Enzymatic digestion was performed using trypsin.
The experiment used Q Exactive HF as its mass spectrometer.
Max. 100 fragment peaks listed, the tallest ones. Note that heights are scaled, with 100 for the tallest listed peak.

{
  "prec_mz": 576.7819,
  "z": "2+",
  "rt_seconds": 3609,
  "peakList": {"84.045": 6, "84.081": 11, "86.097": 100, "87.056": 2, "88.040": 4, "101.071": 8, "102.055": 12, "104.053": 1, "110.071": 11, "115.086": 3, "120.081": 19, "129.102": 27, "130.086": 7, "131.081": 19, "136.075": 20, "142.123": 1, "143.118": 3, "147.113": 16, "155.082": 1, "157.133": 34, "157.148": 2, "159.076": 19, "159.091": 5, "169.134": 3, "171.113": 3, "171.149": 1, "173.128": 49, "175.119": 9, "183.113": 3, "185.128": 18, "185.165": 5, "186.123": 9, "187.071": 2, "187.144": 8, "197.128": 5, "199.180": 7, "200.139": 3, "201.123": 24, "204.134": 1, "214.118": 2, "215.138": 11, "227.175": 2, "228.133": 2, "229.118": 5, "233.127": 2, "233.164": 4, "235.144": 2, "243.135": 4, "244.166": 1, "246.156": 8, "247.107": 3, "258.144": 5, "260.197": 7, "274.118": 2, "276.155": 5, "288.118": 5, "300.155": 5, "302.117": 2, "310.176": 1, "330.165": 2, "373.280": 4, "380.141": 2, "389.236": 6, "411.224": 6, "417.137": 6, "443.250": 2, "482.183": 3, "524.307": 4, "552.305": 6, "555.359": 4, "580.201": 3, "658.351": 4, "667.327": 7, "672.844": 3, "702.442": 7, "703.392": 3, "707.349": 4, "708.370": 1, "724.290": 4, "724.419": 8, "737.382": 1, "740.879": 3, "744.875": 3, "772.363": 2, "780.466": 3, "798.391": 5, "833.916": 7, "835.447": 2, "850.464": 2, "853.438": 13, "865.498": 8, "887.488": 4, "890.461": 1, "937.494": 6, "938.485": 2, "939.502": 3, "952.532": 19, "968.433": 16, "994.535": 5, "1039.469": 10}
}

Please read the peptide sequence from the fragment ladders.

The precursor appears at m/z 576.7819 with charge 2+; its neutral mass is 1151.549 Da.

We read the y series from the C-terminus, starting from water plus a proton (19.018):
y1 147.113: +128.095 = K
y2 276.155: +129.042 = E
y3 389.236: +113.081 = L/I
y4 552.305: +163.069 = Y
y5 667.327: +115.022 = D
y7 968.433: +301.106 = a gap, perhaps D + W
y8 1039.469: +71.036 = A
From: last y ion; to: whole peptide (MH+); difference: 113.09 = L/I

Starting from a proton (1.007), the b series reads from the N-terminus:
b2 185.128: +184.121 = a gap, perhaps A + L/I
b3 300.155: +115.027 = D

Across the two ladders, b 300.155 to the complement of y 667.327: 186.08 = W

Sequence matched: LADWDYIEK (theoretical mass 1151.550 Da). The steps do not tell L from I, so the letters chosen there are not shown by the ladders.

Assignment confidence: very strong, 99%
Matched peaks:
84.045 → imm(E-H2O)
84.081 → imm(K-NH3)
86.097 → imm(L/I)
88.040 → imm(D)
102.055 → imm(E)
129.102 → y1-H2O
130.086 → y1-NH3
136.075 → imm(Y)
147.113 → y1
157.133 → a2
159.091 → imm(W)
185.128 → b2
258.144 → y2-H2O
276.155 → y2
300.155 → b3
389.236 → y3
417.137 → int. DWD
552.305 → y4
580.201 → int. DWDY
667.327 → y5
968.433 → y7
1039.469 → y8
Looks chimeric with: SAEYSELLLK, charge 2, m/z 576.81; its peaks: b2 159.076, y2 260.197, b3 288.118, y3 373.280, y6 702.442, y7 865.498